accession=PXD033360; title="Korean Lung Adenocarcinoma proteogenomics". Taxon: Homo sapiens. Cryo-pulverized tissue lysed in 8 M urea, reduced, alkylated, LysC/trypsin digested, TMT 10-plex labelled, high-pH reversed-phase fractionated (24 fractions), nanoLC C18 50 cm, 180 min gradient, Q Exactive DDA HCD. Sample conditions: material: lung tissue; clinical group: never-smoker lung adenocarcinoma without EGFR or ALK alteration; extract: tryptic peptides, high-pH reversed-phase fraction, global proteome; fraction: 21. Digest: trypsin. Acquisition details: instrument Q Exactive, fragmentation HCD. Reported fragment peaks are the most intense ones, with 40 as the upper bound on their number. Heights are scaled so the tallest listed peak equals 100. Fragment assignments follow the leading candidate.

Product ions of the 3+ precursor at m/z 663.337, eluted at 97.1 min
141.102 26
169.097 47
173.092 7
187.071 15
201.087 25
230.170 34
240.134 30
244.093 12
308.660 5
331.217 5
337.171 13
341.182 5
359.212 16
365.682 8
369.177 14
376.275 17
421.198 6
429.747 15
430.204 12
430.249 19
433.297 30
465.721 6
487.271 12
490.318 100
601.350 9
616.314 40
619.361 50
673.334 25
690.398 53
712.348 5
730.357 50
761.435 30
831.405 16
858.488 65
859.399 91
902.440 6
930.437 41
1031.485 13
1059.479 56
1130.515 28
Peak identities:
int AP-CO 141.102
int AP 169.097
int EA-CO 173.092
int GE 187.071
int EA 201.087
intact tag 230.170
int APA 240.134
int GEG 244.093
a(1) 331.217
b(1) 359.212
int AEAP 369.177
y(1) 376.275
y(7)++ 429.747
b(2) 430.249
y(2) 433.297
b(3) 487.271
y(3) 490.318
y(4)-H2O 601.350
b(4) 616.314
y(4) 619.361
b(5) 673.334
y(5) 690.398
b(6)-H2O 712.348
b(6) 730.357
y(6) 761.435
a(7) 831.405
y(7) 858.488
b(7) 859.399
a(8) 902.440
b(8) 930.437
a(9) 1031.485
b(9) 1059.479
b(10) 1130.515
Proposed sequence: [TMT6plex]-EAGEGGEAEAPAAEGGK[TMT6plex]
Confidence: confident
PTMs: a TMT 6/10/11-plex tag on the N-terminus and a TMT 6/10/11-plex tag on K17 | Monoisotopic mass: 1986.9900 Da | Share of listed intensity explained: 95% | Bond coverage: 16 of 16 | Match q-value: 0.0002 | Observed mass: 1986.989 Da | Order not fixed by the main ion series: none